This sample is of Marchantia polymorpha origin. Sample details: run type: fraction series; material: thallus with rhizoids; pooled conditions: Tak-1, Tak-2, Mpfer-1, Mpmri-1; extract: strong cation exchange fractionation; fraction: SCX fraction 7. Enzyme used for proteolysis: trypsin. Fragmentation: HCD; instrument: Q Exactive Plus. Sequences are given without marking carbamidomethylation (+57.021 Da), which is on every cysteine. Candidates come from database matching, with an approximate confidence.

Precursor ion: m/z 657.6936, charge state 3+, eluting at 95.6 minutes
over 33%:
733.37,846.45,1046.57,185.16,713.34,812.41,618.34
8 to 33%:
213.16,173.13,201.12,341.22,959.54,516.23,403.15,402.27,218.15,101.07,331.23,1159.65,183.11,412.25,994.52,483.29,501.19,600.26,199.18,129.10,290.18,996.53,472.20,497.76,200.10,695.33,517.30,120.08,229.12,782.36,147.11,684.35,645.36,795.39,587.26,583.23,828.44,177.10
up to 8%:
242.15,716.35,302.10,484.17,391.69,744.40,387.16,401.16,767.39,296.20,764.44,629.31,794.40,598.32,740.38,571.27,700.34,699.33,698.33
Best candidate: VIQAADDVISLIDTDALAK
Est. probability: 99%
Alternatives: none found
Formula: C86H147N21O31
Theoretical neutral mass: 1970.0572 Da
Mass error: +0.9 ppm
Bonds covered: 17 of 18
From protein: tripeptidyl-peptidase II (AXG93_2415s1050, A0A176VXA7)
Position in protein: 1146-1164
Residues whose order the peaks leave open: V1-I2
What each peak is:
147.11,y1
218.15,y2
331.23,y3
402.27,y4
517.30,y5
618.34,y6
733.37,y7
846.45,y8
959.54,y9
1046.57,y10
1159.65,y11
213.16,b2
341.22,b3
412.25,b4
483.29,b5
598.32,b6
713.34,b7
812.41,b8
129.10,y1-18
201.12,y2-17
716.35,y7-17
828.44,y8-18
695.33,b7-18
794.40,b8-18
795.39,b8-17
994.52,b10-18
185.16,a2
200.10,int. QA
229.12,int. ID
242.15,int. IQ
302.10,int. ADD
403.15,int. DTDA
101.07,imm. Q